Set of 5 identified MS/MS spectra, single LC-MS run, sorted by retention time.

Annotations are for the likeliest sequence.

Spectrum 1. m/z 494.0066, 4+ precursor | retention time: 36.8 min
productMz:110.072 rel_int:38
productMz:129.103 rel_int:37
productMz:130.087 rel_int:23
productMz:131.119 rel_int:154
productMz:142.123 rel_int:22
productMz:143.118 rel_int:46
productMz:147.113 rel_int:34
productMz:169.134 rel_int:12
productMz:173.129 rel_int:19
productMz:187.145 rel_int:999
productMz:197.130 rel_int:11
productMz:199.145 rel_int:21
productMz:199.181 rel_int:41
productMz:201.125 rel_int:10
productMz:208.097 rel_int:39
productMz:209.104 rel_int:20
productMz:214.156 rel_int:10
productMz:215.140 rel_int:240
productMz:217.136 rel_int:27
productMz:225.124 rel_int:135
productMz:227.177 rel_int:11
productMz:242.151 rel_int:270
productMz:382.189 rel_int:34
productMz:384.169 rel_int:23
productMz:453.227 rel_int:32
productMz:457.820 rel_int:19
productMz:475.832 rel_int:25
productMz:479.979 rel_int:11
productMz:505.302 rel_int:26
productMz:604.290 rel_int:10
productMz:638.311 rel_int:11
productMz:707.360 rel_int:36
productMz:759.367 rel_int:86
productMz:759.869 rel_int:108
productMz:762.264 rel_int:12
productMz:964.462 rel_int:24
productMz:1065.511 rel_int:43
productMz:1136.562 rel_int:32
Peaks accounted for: {"147.113": "y1 +K", "505.302": "y4 +KTE", "707.360": "y6 +SD", "964.462": "y9 +GAE", "1065.511": "y10 +T", "759.367": "y14^2+", "215.140": "b2 +TL", "129.103": "y1-H2O", "130.087": "y1-NH3", "197.130": "b2-H2O", "187.145": "a2", "199.181": "internal LL-CO", "209.104": "internal HA", "214.156": "internal LQ-CO", "227.177": "internal LL", "242.151": "internal LQ", "382.189": "internal PFH", "453.227": "internal PFHA", "110.072": "imm(H)", "759.869": "y14^2+ isotope"}
Hits:
1. TLLQPFHATGAESDKTEK, good
Chemical formula: C86H137N23O30
Bonds covered: 7 of 17
Precursor neutral mass: 1971.997 Da
Order taken from the database: T1-L2, L3-Q4, P5-A8, G10-E12, S13-D14, K15-E17

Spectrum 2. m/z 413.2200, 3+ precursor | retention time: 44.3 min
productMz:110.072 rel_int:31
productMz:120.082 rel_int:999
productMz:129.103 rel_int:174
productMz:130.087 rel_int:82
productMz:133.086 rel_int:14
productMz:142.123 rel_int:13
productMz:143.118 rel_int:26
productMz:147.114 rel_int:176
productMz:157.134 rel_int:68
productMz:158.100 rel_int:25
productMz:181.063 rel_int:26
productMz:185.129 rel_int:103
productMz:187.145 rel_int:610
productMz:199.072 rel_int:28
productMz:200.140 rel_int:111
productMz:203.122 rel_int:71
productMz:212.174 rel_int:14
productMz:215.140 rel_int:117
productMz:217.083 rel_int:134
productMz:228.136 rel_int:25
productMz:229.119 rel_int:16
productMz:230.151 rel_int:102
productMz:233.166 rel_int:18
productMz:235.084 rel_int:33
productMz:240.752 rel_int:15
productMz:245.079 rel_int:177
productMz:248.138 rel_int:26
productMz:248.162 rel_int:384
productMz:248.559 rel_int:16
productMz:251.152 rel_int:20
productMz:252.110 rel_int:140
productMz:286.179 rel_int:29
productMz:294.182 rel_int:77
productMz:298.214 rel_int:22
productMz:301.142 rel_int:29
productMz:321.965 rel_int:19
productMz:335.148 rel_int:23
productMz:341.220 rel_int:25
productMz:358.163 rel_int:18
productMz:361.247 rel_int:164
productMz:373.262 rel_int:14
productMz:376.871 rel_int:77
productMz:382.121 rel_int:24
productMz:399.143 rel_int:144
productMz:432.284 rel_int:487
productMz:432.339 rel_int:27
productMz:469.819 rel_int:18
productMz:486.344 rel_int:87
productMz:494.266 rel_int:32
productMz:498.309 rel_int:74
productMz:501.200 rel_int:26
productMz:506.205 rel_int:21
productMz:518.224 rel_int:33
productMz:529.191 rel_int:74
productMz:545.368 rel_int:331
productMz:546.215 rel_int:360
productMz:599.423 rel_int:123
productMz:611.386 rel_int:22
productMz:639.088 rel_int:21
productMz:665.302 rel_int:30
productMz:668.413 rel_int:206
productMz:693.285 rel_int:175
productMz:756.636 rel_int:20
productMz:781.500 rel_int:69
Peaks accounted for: {"147.114": "y1 +K", "248.162": "y2 +T", "361.247": "y3 +I", "432.284": "y4 +A", "545.368": "y5 +I", "252.110": "b2 +NH", "399.143": "b3 +M(+15.99)", "546.215": "b4 +F", "693.285": "b5 +F", "129.103": "y1-H2O", "130.087": "y1-NH3", "230.151": "y2-H2O", "235.084": "b2-NH3", "335.148": "b3-CH4SO", "382.121": "b3-NH3", "529.191": "b4-NH3", "518.224": "a4", "157.134": "internal IA-CO", "185.129": "internal IA", "187.145": "internal IT-CO", "215.140": "internal IT", "286.179": "internal AIT", "298.214": "internal IAI", "110.072": "imm(H)", "120.082": "imm(F)"}
Hits:
1. NHM(+15.99)FFIAITK, firm
Chemical formula: C58H88N14O14S
Bonds covered: 8 of 9
Precursor neutral mass: 1236.638 Da
Order taken from the database: N1-H2

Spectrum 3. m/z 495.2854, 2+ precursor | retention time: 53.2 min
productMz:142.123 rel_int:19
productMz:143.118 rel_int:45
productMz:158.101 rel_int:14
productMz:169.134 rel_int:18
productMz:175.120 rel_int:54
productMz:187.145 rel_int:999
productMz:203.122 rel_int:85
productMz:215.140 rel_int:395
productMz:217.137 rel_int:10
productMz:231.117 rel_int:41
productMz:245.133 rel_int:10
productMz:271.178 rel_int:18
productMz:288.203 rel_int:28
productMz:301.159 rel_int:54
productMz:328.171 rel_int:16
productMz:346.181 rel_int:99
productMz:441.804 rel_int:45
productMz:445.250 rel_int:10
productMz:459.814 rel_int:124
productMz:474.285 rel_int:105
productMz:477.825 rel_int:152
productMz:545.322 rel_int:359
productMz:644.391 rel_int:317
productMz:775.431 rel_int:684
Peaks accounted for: {"175.120": "y1 +R", "288.203": "y2 +I", "474.285": "y3 +W", "545.322": "y4 +A", "644.391": "y5 +V", "775.431": "y6 +M", "215.140": "b2 +TL", "346.181": "b3 +M", "445.250": "b4 +V", "271.178": "y2-NH3", "328.171": "b3-H2O", "187.145": "a2", "203.122": "internal MV-CO", "217.137": "internal LM-CO", "231.117": "internal MV", "245.133": "internal LM"}
Hits:
1. TLMVAWIR, firm
Chemical formula: C46H76N12O10S
Bonds covered: 6 of 7
Precursor neutral mass: 988.556 Da
Order taken from the database: T1-L2

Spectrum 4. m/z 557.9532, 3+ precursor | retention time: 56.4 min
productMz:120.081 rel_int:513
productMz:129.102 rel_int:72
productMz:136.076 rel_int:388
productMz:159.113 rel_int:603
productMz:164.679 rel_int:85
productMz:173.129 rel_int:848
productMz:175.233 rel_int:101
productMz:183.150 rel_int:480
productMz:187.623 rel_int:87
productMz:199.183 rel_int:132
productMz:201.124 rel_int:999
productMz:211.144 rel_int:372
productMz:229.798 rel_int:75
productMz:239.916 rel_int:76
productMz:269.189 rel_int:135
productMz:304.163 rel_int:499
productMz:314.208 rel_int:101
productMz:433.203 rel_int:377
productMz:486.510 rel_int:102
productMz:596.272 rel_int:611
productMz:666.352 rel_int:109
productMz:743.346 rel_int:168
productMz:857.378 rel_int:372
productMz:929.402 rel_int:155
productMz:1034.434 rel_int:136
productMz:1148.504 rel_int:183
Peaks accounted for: {"304.163": "y2 +ER", "433.203": "y3 +E", "596.272": "y4 +Y", "743.346": "y5 +F", "857.378": "y6 +N", "1148.504": "y8 +YQ", "201.124": "b2 +SL", "314.208": "b3 +I", "173.129": "a2", "183.150": "internal IP-CO", "211.144": "internal IP", "120.081": "imm(F)", "136.076": "imm(Y)"}
Hits:
1. SLIPLYQNFYEER, firm
Chemical formula: C78H114N18O23
Bonds covered: 8 of 12
Precursor neutral mass: 1670.838 Da
Order taken from the database: S1-L2, P4-L5, Y6-Q7, E12-R13

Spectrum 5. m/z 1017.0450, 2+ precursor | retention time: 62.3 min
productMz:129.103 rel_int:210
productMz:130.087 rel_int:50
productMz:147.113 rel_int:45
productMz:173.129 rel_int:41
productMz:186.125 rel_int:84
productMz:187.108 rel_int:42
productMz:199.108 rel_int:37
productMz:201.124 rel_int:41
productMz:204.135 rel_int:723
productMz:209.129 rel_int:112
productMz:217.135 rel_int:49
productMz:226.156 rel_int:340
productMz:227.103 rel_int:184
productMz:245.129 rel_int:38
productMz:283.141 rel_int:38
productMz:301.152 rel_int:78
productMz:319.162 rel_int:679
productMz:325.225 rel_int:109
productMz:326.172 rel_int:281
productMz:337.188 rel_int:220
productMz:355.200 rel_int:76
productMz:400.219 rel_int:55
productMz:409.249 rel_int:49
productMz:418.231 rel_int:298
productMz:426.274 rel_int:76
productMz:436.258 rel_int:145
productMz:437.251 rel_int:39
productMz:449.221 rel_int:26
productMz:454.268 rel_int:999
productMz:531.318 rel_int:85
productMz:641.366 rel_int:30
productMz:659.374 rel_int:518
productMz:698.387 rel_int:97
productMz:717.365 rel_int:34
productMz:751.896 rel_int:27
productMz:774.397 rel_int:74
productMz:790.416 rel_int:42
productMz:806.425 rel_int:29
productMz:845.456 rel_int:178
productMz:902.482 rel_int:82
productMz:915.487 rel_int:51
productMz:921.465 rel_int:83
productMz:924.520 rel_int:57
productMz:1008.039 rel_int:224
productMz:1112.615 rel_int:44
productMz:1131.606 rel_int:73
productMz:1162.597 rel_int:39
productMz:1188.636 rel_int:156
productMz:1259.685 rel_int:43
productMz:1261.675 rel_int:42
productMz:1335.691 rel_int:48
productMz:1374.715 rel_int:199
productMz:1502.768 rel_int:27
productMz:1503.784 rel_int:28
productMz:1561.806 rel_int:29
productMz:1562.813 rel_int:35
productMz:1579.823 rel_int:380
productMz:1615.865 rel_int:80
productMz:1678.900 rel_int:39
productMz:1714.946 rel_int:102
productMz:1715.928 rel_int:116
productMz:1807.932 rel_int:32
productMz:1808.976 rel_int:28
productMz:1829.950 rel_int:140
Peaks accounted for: {"147.113": "y1 +K", "204.135": "y2 +G", "319.162": "y3 +N(+0.98)", "418.231": "y4 +V", "531.318": "y5 +I", "659.374": "y7 +GA", "774.397": "y8 +D", "921.465": "y9 +F", "1131.606": "y11 +PL", "1188.636": "y12 +G", "1335.691": "y13 +F", "1579.823": "y15 +PF", "790.416": "y15^2+", "1678.900": "y16 +V", "1807.932": "y17 +E", "226.156": "b2 +KP", "355.200": "b3 +E", "454.268": "b4 +V", "698.387": "b6 +PF", "845.456": "b7 +F", "902.482": "b8 +G", "1112.615": "b10 +PL", "1259.685": "b11 +F", "1374.715": "b12 +D", "1502.768": "b14 +GA", "751.896": "b14^2+", "1615.865": "b15 +I", "1714.946": "b16 +V", "1829.950": "b17 +N(+0.98)", "915.487": "b17^2+", "129.103": "y1-H2O", "130.087": "y1-NH3", "186.125": "y2-H2O", "187.108": "y2-NH3", "301.152": "y3-H2O", "400.219": "y4-H2O", "1561.806": "y15-H2O", "1562.813": "y15-NH3", "209.129": "b2-NH3", "337.188": "b3-H2O", "436.258": "b4-H2O", "426.274": "a4", "1008.039": "precursor-H2O^2+", "199.108": "internal PE-CO", "217.135": "internal PF-CO", "227.103": "internal PE", "245.129": "internal PF", "326.172": "internal PEV", "449.221": "internal PFFG", "717.365": "internal PEVPFF", "1503.784": "b14 isotope"}
Hits:
1. KPEVPFFGPLFDGAIVN(+0.98)GK, firm
Chemical formula: C98H145N21O26
Bonds covered: 14 of 18
Precursor neutral mass: 2032.075 Da
Order taken from the database: K1-P2, P5-F6, P9-L10, G13-A14

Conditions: Source organism: Homo sapiens. Enzyme: trypsin. Ions fragmented via HCD.